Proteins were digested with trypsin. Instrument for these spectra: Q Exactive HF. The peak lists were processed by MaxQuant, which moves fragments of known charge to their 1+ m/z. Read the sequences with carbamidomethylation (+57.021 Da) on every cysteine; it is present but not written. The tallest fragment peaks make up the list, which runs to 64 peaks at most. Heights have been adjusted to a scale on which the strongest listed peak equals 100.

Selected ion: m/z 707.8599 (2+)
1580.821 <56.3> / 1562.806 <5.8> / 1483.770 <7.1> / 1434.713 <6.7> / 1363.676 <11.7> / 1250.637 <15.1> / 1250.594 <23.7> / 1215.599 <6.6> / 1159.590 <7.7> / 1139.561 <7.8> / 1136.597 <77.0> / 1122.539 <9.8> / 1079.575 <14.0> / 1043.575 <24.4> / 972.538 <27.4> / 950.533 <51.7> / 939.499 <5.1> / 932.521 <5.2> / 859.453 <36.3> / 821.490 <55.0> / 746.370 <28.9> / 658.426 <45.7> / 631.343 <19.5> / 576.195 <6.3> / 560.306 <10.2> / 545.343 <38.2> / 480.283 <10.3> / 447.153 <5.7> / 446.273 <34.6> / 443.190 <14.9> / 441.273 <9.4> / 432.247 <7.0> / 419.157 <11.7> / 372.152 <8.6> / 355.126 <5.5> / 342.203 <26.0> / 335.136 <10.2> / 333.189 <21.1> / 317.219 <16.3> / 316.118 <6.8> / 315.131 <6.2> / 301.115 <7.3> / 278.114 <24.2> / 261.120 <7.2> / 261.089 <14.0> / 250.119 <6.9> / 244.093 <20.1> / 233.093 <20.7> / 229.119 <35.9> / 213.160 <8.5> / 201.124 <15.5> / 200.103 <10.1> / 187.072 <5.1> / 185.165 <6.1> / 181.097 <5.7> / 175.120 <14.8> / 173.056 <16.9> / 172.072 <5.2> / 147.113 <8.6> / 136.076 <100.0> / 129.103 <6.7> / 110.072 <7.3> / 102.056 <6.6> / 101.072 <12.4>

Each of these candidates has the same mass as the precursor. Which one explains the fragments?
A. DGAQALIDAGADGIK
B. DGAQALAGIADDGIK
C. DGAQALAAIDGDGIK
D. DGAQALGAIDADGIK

Pick A, DGAQALIDAGADGIK. Matched b and y ions per candidate: 13 for A, 10 for B, 10 for C and 10 for D.

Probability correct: 99%
Identified fragments:
m/z 859.453: y9
m/z 746.370: y8
m/z 972.538: y10
m/z 342.203: int LID
m/z 1043.575: y11
m/z 1250.594: b14-H2O
m/z 244.093: b3
m/z 631.343: y7
m/z 173.056: b2
m/z 317.219: y3
m/z 443.190: b5
m/z 101.072: immonium Q
m/z 560.306: y6
m/z 200.103: int AGA
m/z 147.113: y1
m/z 372.152: b4
m/z 301.115: int GADG
m/z 432.247: y4
m/z 129.103: y1-H2O
m/z 315.131: int DAGA
m/z 355.126: b4-NH3
Probably mixed in: YNGEEYLVLSAR/2 at m/z 707.35, with y1 175.120, b2 278.114, y3 333.189, b3 335.136, y4 446.273, y5 545.343, y6 658.426, y7 821.490, y8 950.533, y9 1079.575, y10 1136.597, y11 1250.637